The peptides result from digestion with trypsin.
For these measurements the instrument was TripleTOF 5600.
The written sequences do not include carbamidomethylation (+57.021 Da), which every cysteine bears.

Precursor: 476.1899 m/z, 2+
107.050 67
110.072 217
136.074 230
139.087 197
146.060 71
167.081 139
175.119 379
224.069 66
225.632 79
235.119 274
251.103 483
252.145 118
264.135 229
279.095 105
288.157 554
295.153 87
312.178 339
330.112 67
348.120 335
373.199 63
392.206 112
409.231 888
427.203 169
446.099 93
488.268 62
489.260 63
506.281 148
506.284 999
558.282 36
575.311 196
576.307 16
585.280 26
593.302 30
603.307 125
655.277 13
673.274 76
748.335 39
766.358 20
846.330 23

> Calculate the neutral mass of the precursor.
Computed: 950.365 Da. Method: (m/z − 1.00728) × 2.

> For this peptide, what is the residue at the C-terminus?
Arginine, i.e. R.

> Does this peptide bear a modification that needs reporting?
Yes. To report: phosphorylation on S3.

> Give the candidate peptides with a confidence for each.
DYS[Phospho]PPHR, 99%

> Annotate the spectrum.
Imm-H = 110.072, Imm-Y = 136.074, y1 = 175.119, int PH = 235.119, a2 = 251.103, b2 = 279.095, y5-98^2 = 288.157, y2-17 = 295.153, y2 = 312.178, b3-98 = 348.120, y3-17 = 392.206, y3 = 409.231, precursor-98^2 = 427.203, b3 = 446.099, y4-17 = 489.260, y4 = 506.284, y5-98 = 575.311, y5-18 = 655.277

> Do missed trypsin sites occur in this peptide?
No missed sites.

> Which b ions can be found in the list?
b2 and b3.

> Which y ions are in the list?
y1, y2, y3 and y4.

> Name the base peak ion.
m/z 506.284, ion y4, the last 4 residues (PPHR), charge 1+.